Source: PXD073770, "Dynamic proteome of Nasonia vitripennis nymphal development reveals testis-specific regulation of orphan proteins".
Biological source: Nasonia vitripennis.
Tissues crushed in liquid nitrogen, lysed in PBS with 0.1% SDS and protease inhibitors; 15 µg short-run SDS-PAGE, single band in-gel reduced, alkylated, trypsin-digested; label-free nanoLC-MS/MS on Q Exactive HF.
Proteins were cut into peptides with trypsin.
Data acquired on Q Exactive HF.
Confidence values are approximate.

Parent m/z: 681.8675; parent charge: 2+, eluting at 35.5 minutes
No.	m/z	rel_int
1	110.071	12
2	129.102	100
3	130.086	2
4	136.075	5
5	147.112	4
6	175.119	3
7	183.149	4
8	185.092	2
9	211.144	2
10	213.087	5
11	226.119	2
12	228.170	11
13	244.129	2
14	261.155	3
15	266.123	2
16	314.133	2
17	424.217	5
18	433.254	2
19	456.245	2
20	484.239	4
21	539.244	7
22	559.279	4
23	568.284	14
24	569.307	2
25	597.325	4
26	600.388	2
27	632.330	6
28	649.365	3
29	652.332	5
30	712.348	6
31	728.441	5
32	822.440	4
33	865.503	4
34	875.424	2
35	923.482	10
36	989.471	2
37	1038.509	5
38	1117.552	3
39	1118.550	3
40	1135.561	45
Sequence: VKPDTGLIDYNK
Posterior probability: 0.99
Modifications: none | Formula: C61H99N15O20 | Monoisotopic mass: 1361.7191 Da | Precursor error: +1.0 ppm | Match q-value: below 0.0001 | Measured neutral mass: 1361.720 Da | Residues the ladder does not order: G6-L7
Peak identities:
147.112,y1
261.155,y2
424.217,y3
539.244,y4
652.332,y5
822.440,y7
923.482,y8
1038.509,y9
1135.561,y10
568.284,y10(2+)
632.330,y11(2+)
228.170,b2
129.102,y1-H2O
130.086,y1-NH3
244.129,y2-NH3
1117.552,y10-H2O
559.279,y10-H2O(2+)
211.144,b2-NH3
185.092,PD-CO internal
213.087,PD internal
314.133,PDT internal
484.239,PDTGL internal
597.325,PDTGLI internal
136.075,immonium Y
1118.550,y10-H2O+i